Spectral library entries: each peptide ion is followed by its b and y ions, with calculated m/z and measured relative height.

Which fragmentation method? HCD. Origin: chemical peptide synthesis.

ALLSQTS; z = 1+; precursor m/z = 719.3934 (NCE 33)
614.351 / 13 b6
535.272 / 5 y5
513.303 / 7 b5
422.188 / 11 y4
385.245 / 30 b4
335.156 / 17 y3
298.213 / 61 b3
207.098 / 16 y2
185.128 / 100 b2
106.050 / 11 y1

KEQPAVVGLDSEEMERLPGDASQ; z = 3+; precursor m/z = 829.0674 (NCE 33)
1232.558 / 4 y11
1126.547 / 5 b21(2+)
1103.515 / 8 y10
1091.028 / 10 b20(2+)
1037.563 / 4 b10
972.474 / 7 y9
956.478 / 18 b17(2+)
922.536 / 4 b9
899.936 / 23 b16(2+)
843.432 / 9 y8
809.452 / 8 b8
752.430 / 17 b7
687.331 / 6 y7
653.362 / 25 b6
574.247 / 64 y6
554.293 / 8 b5
483.256 / 2 b4
405.229 / 2 b8(2+)
386.203 / 22 b3
305.146 / 4 y3
258.145 / 3 b2
234.108 / 50 y2
147.076 / 100 y1

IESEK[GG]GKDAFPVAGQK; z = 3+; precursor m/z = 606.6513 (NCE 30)
1219.595 / 3 b10
1117.600 / 7 y11
1072.527 / 3 b9
1060.579 / 2 y10
932.484 / 8 y9
886.463 / 1 b7
852.931 / 50 y15(2+)
817.457 / 6 y8
788.410 / 100 y14(2+)
746.420 / 8 y7
744.894 / 7 y13(2+)
701.346 / 1 b5
680.373 / 16 y12(2+)
610.301 / 3 b10(2+)
599.351 / 55 y6
559.304 / 2 y11(2+)
536.767 / 2 b9(2+)
502.298 / 5 y5
403.230 / 15 y4
373.713 / 2 y7(2+)
332.193 / 9 y3
330.166 / 2 b3
300.179 / 17 y6(2+)
275.171 / 2 y2
243.134 / 32 b2
147.113 / 6 y1

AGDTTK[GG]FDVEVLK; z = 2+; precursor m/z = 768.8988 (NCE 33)
1293.705 / 5 y10
1277.601 / 5 b11
1192.657 / 31 y9
1178.532 / 15 b10
1091.609 / 49 y8
1049.490 / 6 b9
950.421 / 8 b8
849.472 / 100 y7
835.394 / 6 b7
704.870 / 5 y11(2+)
702.403 / 35 y6
695.846 / 5 b12(2+)
688.326 / 11 b6
647.356 / 10 y10(2+)
596.832 / 18 y9(2+)
587.376 / 26 y5
546.308 / 15 y8(2+)
488.308 / 24 y4
446.188 / 8 b5
359.265 / 23 y3
345.140 / 18 b4
260.197 / 53 y2
244.093 / 28 b3
147.113 / 39 y1
129.066 / 9 b2

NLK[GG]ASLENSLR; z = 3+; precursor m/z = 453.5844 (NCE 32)
889.474 / 20 y8
818.437 / 34 y7
741.425 / 4 b6
731.405 / 16 y6
628.341 / 7 b5
622.852 / 1 y10(2+)
618.321 / 75 y5
566.309 / 12 y9(2+)
541.309 / 3 b4
536.275 / 1 b9(2+)
489.278 / 100 y4
470.272 / 9 b3
375.235 / 31 y3
288.203 / 11 y2
245.143 / 1 y4(2+)
228.134 / 12 b2
175.119 / 25 y1